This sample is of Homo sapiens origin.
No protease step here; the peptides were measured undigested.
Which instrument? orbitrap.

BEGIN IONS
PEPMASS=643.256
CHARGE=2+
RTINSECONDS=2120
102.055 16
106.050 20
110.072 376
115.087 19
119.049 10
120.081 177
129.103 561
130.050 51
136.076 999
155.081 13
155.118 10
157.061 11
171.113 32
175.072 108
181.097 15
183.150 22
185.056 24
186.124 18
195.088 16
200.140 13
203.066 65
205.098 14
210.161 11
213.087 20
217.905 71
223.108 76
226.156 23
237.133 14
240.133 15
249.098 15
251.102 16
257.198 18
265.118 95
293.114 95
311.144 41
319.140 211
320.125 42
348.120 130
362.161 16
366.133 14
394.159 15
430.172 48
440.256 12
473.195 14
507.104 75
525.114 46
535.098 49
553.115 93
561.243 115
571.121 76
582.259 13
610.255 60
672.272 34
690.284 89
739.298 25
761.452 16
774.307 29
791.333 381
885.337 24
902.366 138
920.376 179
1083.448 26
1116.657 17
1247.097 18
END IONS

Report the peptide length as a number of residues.
Residue count: 10.

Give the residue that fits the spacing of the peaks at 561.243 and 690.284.
A residue mass of 129.043, that of glutamate (E), matches the observed gap of 129.041.

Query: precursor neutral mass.
1284.497 Da [(m/z − 1.00728) × 2].

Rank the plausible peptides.
DSYETENQHY (secure)

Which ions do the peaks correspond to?
102.055 immonium E
110.072 immonium H
136.076 immonium Y
175.072 a2
185.056 b2-H2O
203.066 b2
223.108 internal-SY-CO
251.102 internal-SY
265.118 internal-YE-CO
293.114 internal-YE
319.140 y2
348.120 b3-H2O
366.133 b3
394.159 internal-YET
430.172 y3-NH3
561.243 y4
672.272 y5-H2O
690.284 y5
774.307 y6-NH3
791.333 y6
902.366 y7-H2O
920.376 y7
1083.448 y8